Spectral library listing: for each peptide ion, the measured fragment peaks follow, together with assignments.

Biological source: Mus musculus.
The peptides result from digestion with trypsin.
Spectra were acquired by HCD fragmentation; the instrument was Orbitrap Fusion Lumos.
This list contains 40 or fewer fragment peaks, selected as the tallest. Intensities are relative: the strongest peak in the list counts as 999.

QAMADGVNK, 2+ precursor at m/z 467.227
127.09 413
129.10 418 y1-H2O
130.09 145 y1-NH3
141.10 70
147.11 273 y1
155.08 328
178.23 86
226.12 69
238.12 87
256.13 154
261.16 148 y2
275.21 204
314.12 127 b3-NH3
364.19 79
373.20 91
381.71 430
390.72 89
417.25 169 y4
422.28 144
430.24 68
439.24 483
450.24 74
458.22 448 parent-H2O++
458.75 356
472.29 85
499.19 73 b5-H2O
532.28 118 y5
551.32 282
603.31 220 y6
655.29 80 b7-H2O
661.37 95
662.35 140
679.38 367
696.45 76
711.91 145
734.35 224 y7
745.39 103
780.43 999
805.39 71 y8
806.41 93
Assignment confidence: almost certain